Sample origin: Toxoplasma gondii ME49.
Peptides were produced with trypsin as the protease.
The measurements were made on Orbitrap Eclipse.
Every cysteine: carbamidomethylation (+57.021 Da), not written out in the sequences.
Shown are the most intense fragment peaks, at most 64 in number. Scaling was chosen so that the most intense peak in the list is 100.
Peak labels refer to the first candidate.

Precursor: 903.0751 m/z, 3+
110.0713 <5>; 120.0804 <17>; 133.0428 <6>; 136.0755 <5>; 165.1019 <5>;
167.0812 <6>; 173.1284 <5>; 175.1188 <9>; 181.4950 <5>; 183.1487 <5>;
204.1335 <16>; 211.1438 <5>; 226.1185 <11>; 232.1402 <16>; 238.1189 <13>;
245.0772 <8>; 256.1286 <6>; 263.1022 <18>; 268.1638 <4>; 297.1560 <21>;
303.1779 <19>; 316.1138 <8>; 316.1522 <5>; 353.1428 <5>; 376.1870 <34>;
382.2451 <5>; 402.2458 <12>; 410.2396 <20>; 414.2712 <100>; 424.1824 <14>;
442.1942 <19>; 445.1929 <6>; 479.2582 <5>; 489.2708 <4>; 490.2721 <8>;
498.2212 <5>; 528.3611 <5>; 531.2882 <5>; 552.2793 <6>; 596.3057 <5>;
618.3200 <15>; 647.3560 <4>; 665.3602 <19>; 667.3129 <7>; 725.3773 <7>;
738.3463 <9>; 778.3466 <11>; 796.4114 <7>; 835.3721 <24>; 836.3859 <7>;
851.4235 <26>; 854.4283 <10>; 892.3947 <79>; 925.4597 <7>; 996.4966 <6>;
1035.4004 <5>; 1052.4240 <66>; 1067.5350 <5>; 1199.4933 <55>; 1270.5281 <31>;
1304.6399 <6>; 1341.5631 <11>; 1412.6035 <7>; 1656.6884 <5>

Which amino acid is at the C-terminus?
R = arginine.

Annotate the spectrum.
F immonium = 120.08, C(cam) immonium = 133.04, y1 = 175.12, internal PQ = 226.12, y2 = 232.14, internal DE = 245.08, a3 = 256.13, internal APQ = 297.16, y3 = 303.18, internal DEA = 316.11, internal SID = 316.15, b4-H2O = 353.14, y4 = 402.25, internal PQAI = 410.24, b5-H2O = 424.18, b5 = 442.19, internal SIDE = 445.19, y5 = 531.29, internal PSAPQA = 552.28, y6 = 618.32, b8 = 738.35, y7 = 778.35, y8 = 835.37, b9 = 851.42, y9 = 892.39, y10-NH3 = 1035.40, y10 = 1052.42, y11 = 1199.49, y12 = 1270.53, y13 = 1341.56, y14 = 1412.60

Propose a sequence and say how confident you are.
ADPSAPQAISIDEAAAFCGGCSEVAGR [confident]

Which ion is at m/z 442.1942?
The peak at m/z 442.1942 is the ion b5, which here means the first 5 residues (ADPSA), charge 1+.

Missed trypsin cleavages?
No site was missed.

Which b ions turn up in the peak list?
b5, b8 and b9.